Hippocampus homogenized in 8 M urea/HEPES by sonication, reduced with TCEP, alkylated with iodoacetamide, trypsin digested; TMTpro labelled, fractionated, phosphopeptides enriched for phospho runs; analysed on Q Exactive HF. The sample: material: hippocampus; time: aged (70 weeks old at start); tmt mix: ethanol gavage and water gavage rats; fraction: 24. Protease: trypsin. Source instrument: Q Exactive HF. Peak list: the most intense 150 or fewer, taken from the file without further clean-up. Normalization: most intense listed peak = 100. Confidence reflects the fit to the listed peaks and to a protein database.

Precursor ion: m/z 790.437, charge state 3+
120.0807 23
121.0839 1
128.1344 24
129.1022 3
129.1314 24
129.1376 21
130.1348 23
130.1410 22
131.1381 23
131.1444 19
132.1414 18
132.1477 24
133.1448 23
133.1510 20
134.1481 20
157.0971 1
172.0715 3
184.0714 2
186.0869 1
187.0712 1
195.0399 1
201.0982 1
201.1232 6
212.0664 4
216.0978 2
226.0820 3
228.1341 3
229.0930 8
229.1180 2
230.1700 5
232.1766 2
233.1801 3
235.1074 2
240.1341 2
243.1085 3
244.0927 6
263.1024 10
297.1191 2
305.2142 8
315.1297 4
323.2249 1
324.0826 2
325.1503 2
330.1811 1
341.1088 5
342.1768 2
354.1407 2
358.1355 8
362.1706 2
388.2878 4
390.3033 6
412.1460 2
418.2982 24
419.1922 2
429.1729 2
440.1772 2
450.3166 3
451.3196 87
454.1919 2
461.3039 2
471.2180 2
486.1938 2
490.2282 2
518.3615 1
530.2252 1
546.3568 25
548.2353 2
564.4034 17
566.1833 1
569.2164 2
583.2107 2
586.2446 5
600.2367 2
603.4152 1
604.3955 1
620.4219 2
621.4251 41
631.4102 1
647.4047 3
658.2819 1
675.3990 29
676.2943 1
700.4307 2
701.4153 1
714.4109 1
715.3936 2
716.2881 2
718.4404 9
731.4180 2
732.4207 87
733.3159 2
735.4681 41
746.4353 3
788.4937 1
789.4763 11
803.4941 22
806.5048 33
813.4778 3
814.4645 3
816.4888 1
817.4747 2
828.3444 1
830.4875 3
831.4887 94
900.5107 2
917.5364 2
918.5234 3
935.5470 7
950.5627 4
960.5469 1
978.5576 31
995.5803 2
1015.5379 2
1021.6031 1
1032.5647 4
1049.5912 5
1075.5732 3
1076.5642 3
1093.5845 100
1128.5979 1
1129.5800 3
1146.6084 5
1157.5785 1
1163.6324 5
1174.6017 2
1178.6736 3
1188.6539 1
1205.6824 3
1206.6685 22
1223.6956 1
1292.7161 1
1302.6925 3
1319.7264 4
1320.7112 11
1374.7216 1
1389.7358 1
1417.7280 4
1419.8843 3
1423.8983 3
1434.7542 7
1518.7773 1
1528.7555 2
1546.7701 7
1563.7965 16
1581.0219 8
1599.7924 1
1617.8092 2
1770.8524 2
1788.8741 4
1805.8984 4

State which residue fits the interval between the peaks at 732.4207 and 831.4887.
The gap is 99.0680, which matches valine (V), residue mass 99.0684.

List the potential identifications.
(tmtpro)-IQEGVFDINNEANGIK(tmtpro) 99%

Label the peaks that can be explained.
120.0807: Imm-F
121.0839: Imm-F isotope
128.1344: reporter ion
129.1022: internal GV-CO
129.1314: reporter ion
129.1376: reporter ion
130.1348: reporter ion
130.1410: reporter ion
131.1381: reporter ion
131.1444: reporter ion
132.1414: reporter ion
132.1477: reporter ion
133.1448: reporter ion
133.1510: reporter ion
134.1481: reporter ion
157.0971: internal GV
172.0715: internal NG
186.0869: internal AN
187.0712: internal EG
201.0982: internal NN-CO
201.1232: internal DI-CO
216.0978: internal NE-CO
226.0820: internal NE-H2O
228.1341: internal IN
229.0930: internal NN
229.1180: internal DI
235.1074: internal FD-CO
243.1085: internal ANG
244.0927: internal NE
263.1024: internal FD
297.1191: internal QEG-H2O
305.2142: tag ion
315.1297: internal QEG
342.1768: internal INN
358.1355: internal NNE
362.1706: internal VFD
390.3033: a1
418.2982: b1
419.1922: internal GVFD
429.1729: internal NNEA
451.3196: y1
471.2180: internal INNE
490.2282: internal FDIN
518.3615: a2
546.3568: b2
564.4034: y2
603.4152: y3-H2O
604.3955: y3-NH3
621.4251: y3
647.4047: a3
675.3990: b3
714.4109: b4-H2O
715.3936: b4-NH3
718.4404: y4-NH3
732.4207: b4
735.4681: y4
803.4941: a5
806.5048: y5
813.4778: b5-H2O
814.4645: b5-NH3
831.4887: b5
917.5364: y6-H2O
918.5234: y6-NH3
935.5470: y6
950.5627: a6
960.5469: b6-H2O
978.5576: b6
1032.5647: y7-NH3
1049.5912: y7
1075.5732: b7-H2O
1093.5845: b7
1146.6084: y8-NH3
1163.6324: y8
1178.6736: a8
1188.6539: b8-H2O
1206.6685: b8
1292.7161: a9
1302.6925: b9-H2O
1320.7112: b9
1374.7216: y10-NH3
1417.7280: b10-NH3
1434.7542: b10
1546.7701: b11-NH3
1563.7965: b11
1617.8092: b12-NH3
1788.8741: b14-NH3
1805.8984: b14

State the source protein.
Ras-related protein Rab-2A (Rab2a, P05712), residues 171 to 186.

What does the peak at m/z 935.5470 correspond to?
The peak at m/z 935.5470 is y6: the last 6 residues (EANGIK), charge 1+.